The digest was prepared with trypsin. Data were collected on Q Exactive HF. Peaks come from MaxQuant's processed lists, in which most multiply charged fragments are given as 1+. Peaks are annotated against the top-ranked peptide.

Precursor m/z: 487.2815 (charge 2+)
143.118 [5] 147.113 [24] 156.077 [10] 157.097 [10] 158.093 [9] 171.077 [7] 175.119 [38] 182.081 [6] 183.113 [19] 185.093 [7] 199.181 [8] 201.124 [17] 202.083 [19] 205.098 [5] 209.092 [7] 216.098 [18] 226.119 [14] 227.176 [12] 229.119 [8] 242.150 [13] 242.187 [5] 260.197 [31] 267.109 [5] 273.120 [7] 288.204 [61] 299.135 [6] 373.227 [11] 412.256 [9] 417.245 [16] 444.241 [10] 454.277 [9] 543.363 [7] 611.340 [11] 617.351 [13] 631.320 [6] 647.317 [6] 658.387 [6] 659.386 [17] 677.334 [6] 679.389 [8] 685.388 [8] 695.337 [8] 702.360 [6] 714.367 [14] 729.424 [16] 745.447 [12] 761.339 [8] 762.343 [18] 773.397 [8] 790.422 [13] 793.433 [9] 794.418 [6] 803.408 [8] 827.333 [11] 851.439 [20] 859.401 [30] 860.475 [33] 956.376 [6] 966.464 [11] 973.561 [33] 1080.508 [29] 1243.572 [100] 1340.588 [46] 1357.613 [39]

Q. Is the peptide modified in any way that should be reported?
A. No reportable modification.

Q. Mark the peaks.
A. 147.11 is y1 +K, 260.20 is y2 +I, 617.35 is y5 +DEI, 745.45 is y6 +K, 373.23 is y6 2+, 860.48 is y7 +D, 229.12 is b2 +LD, 714.37 is b6, 242.19 is y2-H2O, 201.12 is a2, 973.56 is prec

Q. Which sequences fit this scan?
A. LDKDEIIK
Assignment confidence: almost certain

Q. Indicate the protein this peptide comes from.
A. Cytoskeleton-associated protein 5 (Ckap5, A2AGT5), residues 1605 to 1612.

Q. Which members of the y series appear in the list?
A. y1, y2, y5, y6 and y7.